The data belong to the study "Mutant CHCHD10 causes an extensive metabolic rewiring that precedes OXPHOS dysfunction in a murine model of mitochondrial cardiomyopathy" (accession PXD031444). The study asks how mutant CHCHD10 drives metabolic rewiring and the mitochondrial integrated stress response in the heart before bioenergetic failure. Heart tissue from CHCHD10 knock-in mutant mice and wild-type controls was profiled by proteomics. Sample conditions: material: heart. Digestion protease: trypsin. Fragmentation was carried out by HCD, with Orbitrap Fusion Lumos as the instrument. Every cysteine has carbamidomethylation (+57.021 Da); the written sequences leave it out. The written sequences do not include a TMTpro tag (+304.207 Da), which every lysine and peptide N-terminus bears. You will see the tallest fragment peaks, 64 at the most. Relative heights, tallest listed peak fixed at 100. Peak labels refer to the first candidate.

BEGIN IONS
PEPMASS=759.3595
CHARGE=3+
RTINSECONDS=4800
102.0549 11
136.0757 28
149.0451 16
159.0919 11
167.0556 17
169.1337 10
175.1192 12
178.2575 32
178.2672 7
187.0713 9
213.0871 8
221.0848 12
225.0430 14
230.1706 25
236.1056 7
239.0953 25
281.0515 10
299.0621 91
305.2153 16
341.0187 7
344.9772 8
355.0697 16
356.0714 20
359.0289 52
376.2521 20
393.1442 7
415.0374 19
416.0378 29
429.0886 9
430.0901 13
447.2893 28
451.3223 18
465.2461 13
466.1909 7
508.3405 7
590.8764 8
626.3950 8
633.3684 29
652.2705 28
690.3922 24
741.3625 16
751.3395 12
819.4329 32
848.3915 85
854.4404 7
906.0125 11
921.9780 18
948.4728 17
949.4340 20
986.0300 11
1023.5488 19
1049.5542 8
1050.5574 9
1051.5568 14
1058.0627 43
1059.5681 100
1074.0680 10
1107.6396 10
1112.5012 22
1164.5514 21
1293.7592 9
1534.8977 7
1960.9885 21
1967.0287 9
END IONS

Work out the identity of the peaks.
175.1192,y1 +R
466.1909,y3 +CM
652.2705,y4 +W
751.3395,y5 +V
848.3915,y6 +P
949.4340,y7 +T
1112.5012,y8 +Y
376.2521,b1 +A
447.2893,b2 +A
633.3684,b3 +W
690.3922,b4 +G
819.4329,b5 +E
948.4728,b6 +E
1164.5514,b8 +TD
102.0549,immonium E
136.0757,immonium Y
159.0919,immonium W
305.2153,tag ion

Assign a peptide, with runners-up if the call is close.
AAWGEETDYTPVWCMR (probable)

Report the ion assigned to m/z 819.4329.
The m/z 819.4329 peak is b5, meaning the first 5 residues (AAWGE), charge 1+.

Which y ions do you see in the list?
y1, y3, y4, y5, y6, y7 and y8.

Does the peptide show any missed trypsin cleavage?
Zero.

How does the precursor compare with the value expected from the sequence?
We calculate m/z 759.3527, so the error is +9.0 ppm.